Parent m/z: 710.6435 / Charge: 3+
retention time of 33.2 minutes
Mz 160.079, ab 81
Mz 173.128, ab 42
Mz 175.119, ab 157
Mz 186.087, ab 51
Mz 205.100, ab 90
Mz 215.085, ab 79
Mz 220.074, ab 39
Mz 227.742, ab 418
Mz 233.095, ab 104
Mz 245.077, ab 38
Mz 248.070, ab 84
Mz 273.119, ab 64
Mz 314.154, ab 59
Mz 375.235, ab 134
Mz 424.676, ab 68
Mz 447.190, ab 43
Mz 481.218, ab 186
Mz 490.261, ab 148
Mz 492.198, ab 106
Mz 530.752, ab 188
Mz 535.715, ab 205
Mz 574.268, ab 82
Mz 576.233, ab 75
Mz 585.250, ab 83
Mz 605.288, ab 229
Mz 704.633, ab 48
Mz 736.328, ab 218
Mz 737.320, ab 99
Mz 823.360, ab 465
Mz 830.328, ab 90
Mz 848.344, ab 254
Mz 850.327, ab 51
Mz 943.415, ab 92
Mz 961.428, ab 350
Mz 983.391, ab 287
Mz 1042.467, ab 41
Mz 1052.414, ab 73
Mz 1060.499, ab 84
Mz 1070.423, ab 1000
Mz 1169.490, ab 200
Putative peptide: MTVDESGQLVSC[+57.0215]SMDDTVR
P(correct): 99%
Modifications: carbamidomethylation on C12 | Theoretical neutral mass: 2128.9075 Da | Error: +0.5 ppm | Matched intensity: 80% | Cleavages seen: 13 of 18 | Measured neutral mass: 2128.909 Da
Matched peaks:
1070.42  y9
823.36  y7
961.43  b9
983.39  y8
848.34  b8
605.29  y5
736.33  y6
535.72  y9++
1169.49  y10
175.12  y1
490.26  y4
375.24  y3
492.20  y8++
233.10  b2
943.42  b9-H2O
830.33  b8-H2O
205.10  a2
1060.50  b10
248.07  SC[+57.0215] internal
585.25  y10++
215.09  b2-H2O
576.23  b5
1052.41  y9-H2O
273.12  SGQ internal
314.15  b3-H2O
186.09  GQ internal
704.63  prec-H2O+++
447.19  b4
220.07  SC[+57.0215]-CO internal
245.08  DE internal

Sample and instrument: Protein cleavage by trypsin. The method of fragmentation was HCD.